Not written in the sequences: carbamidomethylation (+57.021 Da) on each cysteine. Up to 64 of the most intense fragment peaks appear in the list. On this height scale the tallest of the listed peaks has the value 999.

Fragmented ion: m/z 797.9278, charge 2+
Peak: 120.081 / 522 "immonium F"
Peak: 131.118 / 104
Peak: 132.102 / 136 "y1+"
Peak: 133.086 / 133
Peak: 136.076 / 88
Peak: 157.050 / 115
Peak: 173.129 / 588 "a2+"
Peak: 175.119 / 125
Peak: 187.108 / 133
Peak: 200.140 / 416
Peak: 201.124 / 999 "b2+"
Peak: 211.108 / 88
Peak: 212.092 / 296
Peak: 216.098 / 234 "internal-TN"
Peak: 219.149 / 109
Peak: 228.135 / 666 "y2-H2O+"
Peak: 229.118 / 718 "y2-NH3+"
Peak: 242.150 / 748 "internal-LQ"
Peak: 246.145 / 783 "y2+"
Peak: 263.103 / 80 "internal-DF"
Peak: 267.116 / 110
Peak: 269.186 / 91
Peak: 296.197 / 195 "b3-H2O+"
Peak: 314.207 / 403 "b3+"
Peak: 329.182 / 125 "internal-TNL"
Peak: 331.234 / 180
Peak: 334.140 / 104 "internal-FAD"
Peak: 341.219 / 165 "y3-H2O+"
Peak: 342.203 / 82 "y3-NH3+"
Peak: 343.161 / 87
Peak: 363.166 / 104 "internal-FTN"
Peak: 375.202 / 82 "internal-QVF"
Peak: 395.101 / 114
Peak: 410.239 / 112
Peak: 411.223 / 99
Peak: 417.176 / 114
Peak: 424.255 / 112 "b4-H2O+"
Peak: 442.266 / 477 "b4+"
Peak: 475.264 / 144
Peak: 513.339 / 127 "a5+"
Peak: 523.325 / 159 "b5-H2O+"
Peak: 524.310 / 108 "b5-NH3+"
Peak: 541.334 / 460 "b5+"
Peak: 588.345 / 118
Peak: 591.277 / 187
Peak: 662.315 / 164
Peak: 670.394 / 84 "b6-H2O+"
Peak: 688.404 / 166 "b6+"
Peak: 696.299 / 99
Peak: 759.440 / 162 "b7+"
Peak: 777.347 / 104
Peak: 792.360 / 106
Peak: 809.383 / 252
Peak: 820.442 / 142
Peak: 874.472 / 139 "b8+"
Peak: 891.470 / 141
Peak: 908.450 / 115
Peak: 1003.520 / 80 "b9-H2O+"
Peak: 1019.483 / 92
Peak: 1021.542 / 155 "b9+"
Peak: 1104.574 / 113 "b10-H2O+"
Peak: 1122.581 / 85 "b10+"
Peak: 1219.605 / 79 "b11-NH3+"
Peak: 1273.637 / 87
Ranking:
1. SLLQVFADFTNLNI (prob. 0.99)
Modified residues: none; Molecular formula: C74H115N17O22; Theoretical neutral mass: 1593.8403 Da; Mass error: +0.5 ppm; Share of listed intensity explained: 68%; Cleavages seen: 11 of 13; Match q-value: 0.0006; Protein: Type IV pilus biogenesis and competence protein PilQ (pilQ2, Q0K667); Position in protein: 292-305; Species: Cupriavidus necator; Residues the ladder does not order: S1-L2, N11-L12

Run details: The sample comes from Cupriavidus necator H16. Experimental condition: strain: H16 (DSM 428); genome: GCA_000009285.2; material: whole cells; setting: chemostat steady state; medium: minimal medium, ammonium limitation (fructose carbon source); dilution rate: 0.25 per hour. The proteins had been digested by trypsin. How were the spectra acquired? On Q Exactive HF, using HCD.